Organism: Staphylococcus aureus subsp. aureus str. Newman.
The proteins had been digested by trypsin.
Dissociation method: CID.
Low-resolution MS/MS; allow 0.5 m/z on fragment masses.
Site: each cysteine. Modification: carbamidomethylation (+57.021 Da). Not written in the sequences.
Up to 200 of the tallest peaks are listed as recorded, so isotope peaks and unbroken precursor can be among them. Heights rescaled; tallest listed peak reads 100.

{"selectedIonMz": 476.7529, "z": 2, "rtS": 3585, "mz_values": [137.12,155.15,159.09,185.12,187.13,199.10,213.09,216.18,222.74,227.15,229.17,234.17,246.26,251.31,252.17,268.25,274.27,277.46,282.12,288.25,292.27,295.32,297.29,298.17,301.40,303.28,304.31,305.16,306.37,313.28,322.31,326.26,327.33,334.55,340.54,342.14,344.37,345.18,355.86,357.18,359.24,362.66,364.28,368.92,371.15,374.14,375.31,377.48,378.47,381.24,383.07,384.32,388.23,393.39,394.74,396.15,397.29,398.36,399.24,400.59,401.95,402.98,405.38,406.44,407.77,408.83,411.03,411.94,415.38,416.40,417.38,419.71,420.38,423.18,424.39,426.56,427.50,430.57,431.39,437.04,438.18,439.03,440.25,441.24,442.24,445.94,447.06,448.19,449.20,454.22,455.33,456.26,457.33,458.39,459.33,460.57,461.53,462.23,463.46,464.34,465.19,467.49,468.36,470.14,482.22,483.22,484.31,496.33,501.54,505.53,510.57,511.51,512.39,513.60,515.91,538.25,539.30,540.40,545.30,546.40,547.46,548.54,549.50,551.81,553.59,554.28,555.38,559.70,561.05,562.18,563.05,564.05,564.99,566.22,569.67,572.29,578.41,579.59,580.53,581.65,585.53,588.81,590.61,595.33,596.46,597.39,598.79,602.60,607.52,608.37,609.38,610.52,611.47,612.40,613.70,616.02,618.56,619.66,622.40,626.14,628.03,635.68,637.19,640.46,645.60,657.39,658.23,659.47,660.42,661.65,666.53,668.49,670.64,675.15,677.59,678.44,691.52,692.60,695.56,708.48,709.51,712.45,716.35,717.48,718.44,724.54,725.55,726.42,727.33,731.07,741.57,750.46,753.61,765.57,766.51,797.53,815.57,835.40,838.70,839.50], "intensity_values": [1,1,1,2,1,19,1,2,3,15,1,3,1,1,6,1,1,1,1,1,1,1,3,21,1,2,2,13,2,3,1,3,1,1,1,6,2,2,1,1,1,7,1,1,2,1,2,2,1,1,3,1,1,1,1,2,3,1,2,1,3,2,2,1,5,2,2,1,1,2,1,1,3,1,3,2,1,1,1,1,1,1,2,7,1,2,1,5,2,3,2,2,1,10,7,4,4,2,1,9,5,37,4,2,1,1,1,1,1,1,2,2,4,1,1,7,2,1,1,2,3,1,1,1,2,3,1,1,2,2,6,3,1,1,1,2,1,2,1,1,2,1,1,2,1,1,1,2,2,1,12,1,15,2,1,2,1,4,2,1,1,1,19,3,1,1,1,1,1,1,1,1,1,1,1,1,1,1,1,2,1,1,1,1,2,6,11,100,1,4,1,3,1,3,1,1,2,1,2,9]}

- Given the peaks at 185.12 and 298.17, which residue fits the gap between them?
  A residue mass of 113.08, that of leucine or isoleucine (L/I), matches the observed gap of 113.05.

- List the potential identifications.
  EVDPDVLR[+10.0083] (near certain, 99%)

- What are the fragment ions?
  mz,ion
185.12,y1
298.17,y2
305.16,y5²⁺
326.26,b3-H2O
397.29,y3
441.24,b4
442.24,b4 isotope
467.49,precursor-H2O²⁺
512.39,y4
538.25,b5-H2O
539.30,b5-H2O isotope
609.38,y5
610.52,y5 isotope
637.19,b6-H2O
724.54,y6
750.46,b7-H2O

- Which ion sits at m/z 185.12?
  The ion at m/z 185.12 is y1, corresponding to the last residue (R), charge 1+.

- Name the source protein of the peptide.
  Cysteine--tRNA ligase (cysS, A6QEI2), residues 282 to 289.